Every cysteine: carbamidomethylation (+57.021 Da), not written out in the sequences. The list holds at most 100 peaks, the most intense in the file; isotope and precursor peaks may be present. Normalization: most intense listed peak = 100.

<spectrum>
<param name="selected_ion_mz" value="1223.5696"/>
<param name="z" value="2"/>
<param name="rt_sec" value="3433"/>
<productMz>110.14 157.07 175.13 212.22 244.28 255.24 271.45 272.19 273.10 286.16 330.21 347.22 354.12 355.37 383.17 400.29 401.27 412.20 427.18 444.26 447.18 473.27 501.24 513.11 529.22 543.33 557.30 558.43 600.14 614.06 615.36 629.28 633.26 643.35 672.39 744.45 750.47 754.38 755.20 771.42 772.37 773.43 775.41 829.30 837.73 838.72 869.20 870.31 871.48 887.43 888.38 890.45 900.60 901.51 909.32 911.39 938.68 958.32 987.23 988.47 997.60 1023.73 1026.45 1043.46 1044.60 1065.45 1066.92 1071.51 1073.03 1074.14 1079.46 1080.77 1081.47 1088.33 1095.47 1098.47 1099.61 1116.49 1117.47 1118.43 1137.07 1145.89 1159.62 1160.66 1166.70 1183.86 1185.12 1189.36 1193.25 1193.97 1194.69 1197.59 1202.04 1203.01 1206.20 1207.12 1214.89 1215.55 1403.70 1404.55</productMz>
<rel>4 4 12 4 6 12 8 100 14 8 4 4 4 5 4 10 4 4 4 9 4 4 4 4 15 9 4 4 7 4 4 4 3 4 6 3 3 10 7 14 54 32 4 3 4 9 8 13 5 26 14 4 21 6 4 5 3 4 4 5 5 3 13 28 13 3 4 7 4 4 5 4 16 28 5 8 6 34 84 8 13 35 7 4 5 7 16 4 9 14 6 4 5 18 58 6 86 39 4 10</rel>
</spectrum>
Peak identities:
| m/z | ion |
|---|---|
| 175.13 | y1 +R |
| 272.19 | y2 +P |
| 543.33 | y5 +AAE |
| 772.37 | y8 +TGA |
| 887.43 | y9 +D |
| 1043.46 | y10 +R |
| 838.72 | y16(2+) |
| 1081.47 | y20(2+) |
| 1145.89 | y21(2+) +E |
| 286.16 | b2 +RE |
| 400.29 | b3 +N |
| 529.22 | b4 +E |
| 771.42 | b6 +LE |
| 900.60 | b7 +E |
| 1403.70 | b12 |
| 157.07 | y1-18 |
| 255.24 | y2-17 |
| 870.31 | y9-17 |
| 1026.45 | y10-17 |
| 501.24 | a4 |
| 754.38 | b6-17 or y8-18 |
| 1214.89 | precursor-18(2+) |
| 1215.55 | precursor-17(2+) |
| 773.43 | y8 13C |
| 871.48 | y9-17 13C |
| 888.38 | y9 13C |
| 901.51 | b7 13C |
| 1044.60 | y10 13C |
Peptide call: RENELEEAVMSDRDTGAAAEPR - 0.99
Molecular formula: C97H160N32O40S
Precursor mass error: +2.3 ppm
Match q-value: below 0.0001

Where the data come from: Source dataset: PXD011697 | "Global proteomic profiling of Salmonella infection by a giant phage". The sample was obtained from Salmonella phage SPN3US. Sample conditions: material: cells; medium: M9CA medium with glucose. Cleavage enzyme: trypsin. Run on Orbitrap Fusion Lumos. Expect fragment mass errors of up to 0.5 m/z.